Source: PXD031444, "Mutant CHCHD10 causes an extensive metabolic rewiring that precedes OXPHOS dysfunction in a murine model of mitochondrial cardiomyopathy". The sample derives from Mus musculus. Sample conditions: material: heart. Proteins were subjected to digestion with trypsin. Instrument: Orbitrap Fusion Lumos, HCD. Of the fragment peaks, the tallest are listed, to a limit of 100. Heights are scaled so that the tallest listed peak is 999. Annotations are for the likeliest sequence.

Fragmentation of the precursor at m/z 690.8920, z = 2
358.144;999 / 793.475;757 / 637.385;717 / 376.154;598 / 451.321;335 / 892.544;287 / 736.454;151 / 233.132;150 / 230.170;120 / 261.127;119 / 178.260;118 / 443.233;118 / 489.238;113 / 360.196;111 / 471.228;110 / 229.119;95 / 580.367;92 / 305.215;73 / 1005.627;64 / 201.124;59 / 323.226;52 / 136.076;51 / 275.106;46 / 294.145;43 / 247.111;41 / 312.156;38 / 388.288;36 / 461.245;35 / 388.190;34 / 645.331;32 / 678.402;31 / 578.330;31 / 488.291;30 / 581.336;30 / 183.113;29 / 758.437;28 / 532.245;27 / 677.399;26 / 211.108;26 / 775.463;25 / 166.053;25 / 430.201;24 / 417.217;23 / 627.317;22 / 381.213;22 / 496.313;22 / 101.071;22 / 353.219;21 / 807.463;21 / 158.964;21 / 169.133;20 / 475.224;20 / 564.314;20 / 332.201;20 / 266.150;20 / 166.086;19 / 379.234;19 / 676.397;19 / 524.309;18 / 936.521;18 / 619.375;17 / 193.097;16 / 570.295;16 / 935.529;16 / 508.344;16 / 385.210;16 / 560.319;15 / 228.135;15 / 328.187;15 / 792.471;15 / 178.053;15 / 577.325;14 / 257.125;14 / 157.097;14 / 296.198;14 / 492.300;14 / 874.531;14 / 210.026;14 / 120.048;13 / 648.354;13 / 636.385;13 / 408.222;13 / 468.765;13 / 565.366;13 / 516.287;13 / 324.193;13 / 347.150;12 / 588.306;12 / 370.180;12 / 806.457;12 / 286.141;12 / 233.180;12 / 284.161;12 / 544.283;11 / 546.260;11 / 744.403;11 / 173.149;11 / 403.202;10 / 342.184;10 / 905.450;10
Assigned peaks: 451.321 (y1); 580.367 (y2); 637.385 (y3); 736.454 (y4); 793.475 (y5); 892.544 (y6); 1005.627 (y7); 229.119 (b2); 376.154 (b3); 489.238 (b4); 588.306 (b5); 645.331 (b6); 744.403 (b7); 619.375 (y3-18); 775.463 (y5-18); 874.531 (y6-18); 211.108 (b2-18); 312.156 (b3-64); 358.144 (b3-18); 471.228 (b4-18); 524.309 (b5-64); 570.295 (b5-18); 627.317 (b6-18); 201.124 (a2); 461.245 (a4); 157.097 (int(VG)); 233.132 (int(M[+15.9949]I-28)); 247.111 (int(VM[+15.9949])); 261.127 (int(M[+15.9949]I)); 286.141 (int(VGE)); 360.196 (int(VM[+15.9949]I)); 417.217 (int(M[+15.9949]IVG)); 305.215 (intact tag)
Sequence: EVM[+15.9949]IVGVGEK[+304.2071], probability 99%
Mods: oxidation on M3 and a TMTpro tag on K10 | Molecular formula: C54[13C]7H106N12[15N]2O19S | Theoretical neutral mass: 1379.7655 Da | Bonds covered: 8 of 9 | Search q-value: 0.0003 | Taxon: Mus musculus